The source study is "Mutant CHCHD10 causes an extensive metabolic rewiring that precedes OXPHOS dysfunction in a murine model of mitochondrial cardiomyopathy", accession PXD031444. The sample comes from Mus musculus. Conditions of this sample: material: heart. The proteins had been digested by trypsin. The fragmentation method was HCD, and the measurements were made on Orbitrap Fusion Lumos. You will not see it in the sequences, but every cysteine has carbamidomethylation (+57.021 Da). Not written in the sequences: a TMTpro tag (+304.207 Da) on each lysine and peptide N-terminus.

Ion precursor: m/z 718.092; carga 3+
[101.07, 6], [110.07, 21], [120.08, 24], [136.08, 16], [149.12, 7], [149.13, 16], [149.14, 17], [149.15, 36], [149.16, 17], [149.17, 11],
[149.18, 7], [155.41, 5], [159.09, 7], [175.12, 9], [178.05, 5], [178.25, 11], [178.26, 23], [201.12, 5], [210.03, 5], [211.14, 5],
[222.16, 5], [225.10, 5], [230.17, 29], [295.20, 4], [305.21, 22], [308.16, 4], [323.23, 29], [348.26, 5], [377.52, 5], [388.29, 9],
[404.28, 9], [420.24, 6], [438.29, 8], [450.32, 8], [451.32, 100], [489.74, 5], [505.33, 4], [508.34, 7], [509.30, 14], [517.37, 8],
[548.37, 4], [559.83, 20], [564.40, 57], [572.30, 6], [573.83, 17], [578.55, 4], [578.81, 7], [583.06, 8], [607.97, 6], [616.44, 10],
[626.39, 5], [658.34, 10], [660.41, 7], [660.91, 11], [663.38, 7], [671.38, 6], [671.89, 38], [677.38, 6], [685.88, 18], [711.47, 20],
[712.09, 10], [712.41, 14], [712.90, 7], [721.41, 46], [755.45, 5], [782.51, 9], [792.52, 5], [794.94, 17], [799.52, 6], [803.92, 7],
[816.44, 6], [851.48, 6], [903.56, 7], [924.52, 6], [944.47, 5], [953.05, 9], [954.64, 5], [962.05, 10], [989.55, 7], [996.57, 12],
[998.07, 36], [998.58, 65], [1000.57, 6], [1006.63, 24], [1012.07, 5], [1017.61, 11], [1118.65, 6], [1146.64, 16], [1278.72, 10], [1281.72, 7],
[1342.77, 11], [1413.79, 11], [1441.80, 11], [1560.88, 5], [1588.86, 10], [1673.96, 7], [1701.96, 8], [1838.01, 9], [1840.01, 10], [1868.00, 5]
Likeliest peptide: RIESLNEE[Dehydrated]IAFLK
Confidence: 90%
Formula: C86[13C]14H164N20[15N]4O27
Calculated mass: 2151.2549 Da
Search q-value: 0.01
Identified fragments: imm F 120.08, cleaved tag 305.21, y1 451.32, b6++ 509.30, y7-NH3++ 559.83, y2 564.40, b7++ 573.83, b9-NH3++ 677.38, b9++ 685.88, y3 711.47, precursor-H2O+++ 712.09, precursor-NH3+++ 712.41, b10-NH3++ 712.90, b10++ 721.41, y4 782.51, b11++ 794.94, b12++ 851.48, b5 903.56, b6-NH3 1000.57, y6 1006.63, b6 1017.61, y7-NH3 1118.65, b7 1146.64, b10 1441.80, y11-H2O 1560.88, b11 1588.86, y12-H2O 1673.96, b12 1701.96